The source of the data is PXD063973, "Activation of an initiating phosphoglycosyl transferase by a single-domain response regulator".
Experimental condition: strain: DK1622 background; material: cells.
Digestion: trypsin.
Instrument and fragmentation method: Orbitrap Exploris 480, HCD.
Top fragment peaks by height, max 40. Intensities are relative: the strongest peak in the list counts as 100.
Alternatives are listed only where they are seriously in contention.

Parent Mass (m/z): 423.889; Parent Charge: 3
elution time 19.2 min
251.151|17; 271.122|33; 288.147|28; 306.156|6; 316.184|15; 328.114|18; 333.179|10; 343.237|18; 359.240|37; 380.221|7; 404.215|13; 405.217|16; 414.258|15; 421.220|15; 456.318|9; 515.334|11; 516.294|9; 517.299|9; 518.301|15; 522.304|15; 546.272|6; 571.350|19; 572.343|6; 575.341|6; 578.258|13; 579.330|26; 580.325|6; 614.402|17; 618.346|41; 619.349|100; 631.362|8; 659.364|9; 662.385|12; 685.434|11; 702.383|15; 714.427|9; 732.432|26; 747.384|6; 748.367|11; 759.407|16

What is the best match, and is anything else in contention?
- LHPN(+0.98)DLGYIAR (good, 95%)

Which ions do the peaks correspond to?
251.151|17 [b_2]; 271.122|33 [?]; 288.147|28 [?]; 306.156|6 [?]; 316.184|15 [?]; 328.114|18 [?]; 333.179|10 [?]; 343.237|18 [?]; 359.240|37 [y_3]; 380.221|7 [?]; 404.215|13 [?]; 405.217|16 [?]; 414.258|15 [?]; 421.220|15 [?]; 456.318|9 [?]; 515.334|11 [?]; 516.294|9 [?]; 517.299|9 [?]; 518.301|15 [?]; 522.304|15 [y_4]; 546.272|6 [?]; 571.350|19 [?]; 572.343|6 [?]; 575.341|6 [?]; 578.258|13 [b_5]; 579.330|26 [y_5]; 580.325|6 [?]; 614.402|17 [?]; 618.346|41 [?]; 619.349|100 [?]; 631.362|8 [?]; 659.364|9 [?]; 662.385|12 [?]; 685.434|11 [?]; 702.383|15 [?]; 714.427|9 [?]; 732.432|26 [?]; 747.384|6 [?]; 748.367|11 [b_7]; 759.407|16 [?]

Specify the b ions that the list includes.
b2, b5 and b7.

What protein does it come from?
Medium-chain fatty acid--CoA ligase (alkK, Q1CYM5), residues 99 to 109.

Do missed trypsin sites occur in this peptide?
None.